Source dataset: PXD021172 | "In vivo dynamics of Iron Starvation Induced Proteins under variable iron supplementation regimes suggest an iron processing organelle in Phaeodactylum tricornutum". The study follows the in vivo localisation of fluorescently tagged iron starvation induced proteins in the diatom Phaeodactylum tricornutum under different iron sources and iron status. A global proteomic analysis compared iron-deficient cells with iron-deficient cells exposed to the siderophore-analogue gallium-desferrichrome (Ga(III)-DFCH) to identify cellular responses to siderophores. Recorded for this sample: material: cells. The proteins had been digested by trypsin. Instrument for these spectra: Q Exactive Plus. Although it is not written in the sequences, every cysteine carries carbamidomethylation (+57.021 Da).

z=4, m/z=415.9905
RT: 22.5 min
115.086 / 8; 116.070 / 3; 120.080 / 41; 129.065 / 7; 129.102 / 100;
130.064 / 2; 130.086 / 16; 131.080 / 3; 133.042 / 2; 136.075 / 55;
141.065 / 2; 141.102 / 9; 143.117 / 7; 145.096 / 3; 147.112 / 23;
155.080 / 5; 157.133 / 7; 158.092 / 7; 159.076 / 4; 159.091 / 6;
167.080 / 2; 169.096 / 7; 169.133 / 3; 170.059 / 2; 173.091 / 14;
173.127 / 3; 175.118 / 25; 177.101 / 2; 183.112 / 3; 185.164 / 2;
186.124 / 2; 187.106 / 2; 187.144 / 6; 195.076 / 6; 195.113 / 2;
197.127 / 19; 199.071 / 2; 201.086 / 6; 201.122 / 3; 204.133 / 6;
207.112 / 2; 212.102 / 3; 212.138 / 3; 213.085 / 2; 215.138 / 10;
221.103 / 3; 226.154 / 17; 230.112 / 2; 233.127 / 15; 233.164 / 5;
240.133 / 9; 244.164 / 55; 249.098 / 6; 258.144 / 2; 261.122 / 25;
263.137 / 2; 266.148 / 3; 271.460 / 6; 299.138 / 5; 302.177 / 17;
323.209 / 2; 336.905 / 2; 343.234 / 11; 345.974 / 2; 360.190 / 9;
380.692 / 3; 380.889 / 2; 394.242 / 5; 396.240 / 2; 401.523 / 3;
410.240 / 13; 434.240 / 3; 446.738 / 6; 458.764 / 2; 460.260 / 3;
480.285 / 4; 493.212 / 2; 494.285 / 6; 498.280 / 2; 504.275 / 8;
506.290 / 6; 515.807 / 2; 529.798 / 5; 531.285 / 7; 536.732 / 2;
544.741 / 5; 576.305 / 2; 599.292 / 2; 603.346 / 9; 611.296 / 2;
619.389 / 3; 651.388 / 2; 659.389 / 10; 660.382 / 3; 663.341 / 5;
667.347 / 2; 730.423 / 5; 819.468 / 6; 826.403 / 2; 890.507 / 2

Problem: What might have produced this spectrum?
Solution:
1. AEKPKPPAPAAPYVPK | 99%

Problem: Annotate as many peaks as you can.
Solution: 129.102 = y1-H2O | 244.164 = y2 | 136.075 = Y immonium | 147.112 = y1 | 302.177 = y5++ | 226.154 = y2-H2O | 130.086 = y1-NH3 | 173.091 = a2 | 410.240 = b8++ | 343.234 = y3 | 603.346 = y5 | 360.190 = int. PYV | 240.133 = int. APA | 506.290 = y4 | 201.086 = b2 | 494.285 = b10++ | 819.468 = b8 | 529.798 = b11++ | 394.242 = int. KPPA | 730.423 = b7-H2O | 266.148 = int. PPA | 434.240 = int. PPAPA | 458.764 = b9++

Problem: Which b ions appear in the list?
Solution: b2, b8, b9, b10 and b11.

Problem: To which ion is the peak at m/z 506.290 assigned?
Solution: At m/z 506.290 the ion is y4, which denotes the last 4 residues (YVPK), charge 1+.

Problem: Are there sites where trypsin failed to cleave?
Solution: No missed cleavages.